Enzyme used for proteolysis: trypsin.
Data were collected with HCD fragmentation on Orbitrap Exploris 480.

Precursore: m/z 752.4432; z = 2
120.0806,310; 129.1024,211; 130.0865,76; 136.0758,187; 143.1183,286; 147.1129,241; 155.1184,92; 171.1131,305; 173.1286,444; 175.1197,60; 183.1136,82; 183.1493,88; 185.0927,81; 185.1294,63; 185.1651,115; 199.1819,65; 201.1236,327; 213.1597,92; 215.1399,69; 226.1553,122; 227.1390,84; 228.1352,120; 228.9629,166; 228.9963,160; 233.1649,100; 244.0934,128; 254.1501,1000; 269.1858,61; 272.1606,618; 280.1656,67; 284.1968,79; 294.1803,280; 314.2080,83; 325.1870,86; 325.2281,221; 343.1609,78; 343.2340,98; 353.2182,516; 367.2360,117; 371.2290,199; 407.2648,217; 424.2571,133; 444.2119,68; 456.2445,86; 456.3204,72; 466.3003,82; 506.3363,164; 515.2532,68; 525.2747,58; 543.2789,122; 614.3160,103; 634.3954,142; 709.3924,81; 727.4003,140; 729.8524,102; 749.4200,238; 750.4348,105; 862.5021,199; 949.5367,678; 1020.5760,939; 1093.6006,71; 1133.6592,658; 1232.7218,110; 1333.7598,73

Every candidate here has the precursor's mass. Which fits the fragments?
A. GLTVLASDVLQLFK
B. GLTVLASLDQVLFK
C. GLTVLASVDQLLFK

Choose B, GLTVLASLDQVLFK.

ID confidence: high
Annotated peaks: y1 +K (147.1129), y2 +F (294.1803), y3 +L (407.2648), y4 +V (506.3363), y5 +Q (634.3954), y6 +D (749.4200), y7 +L (862.5021), y8 +S (949.5367), y9 +A (1020.5760), y10 +L (1133.6592), y11 +V (1232.7218), y12 +T (1333.7598), b2 +GL (171.1131), b3 +T (272.1606), b4 +V (371.2290), y1-H2O (129.1024), y1-NH3 (130.0865), b3-H2O (254.1501), b4-H2O (353.2182), b5-H2O (466.3003), a2 (143.1183), a4 (343.2340), internal TV-CO (173.1286), internal TV-H2O (183.1136), internal LA (185.1294), internal VL-CO (185.1651), internal TV (201.1236), internal VL (213.1597), internal LT (215.1399), internal QV (228.1352), internal DQ (244.0934), internal VLA (284.1968), internal LTV (314.2080), internal DQV (343.1609), internal SLDQ (444.2119), internal LDQV (456.2445), immonium F (120.0806)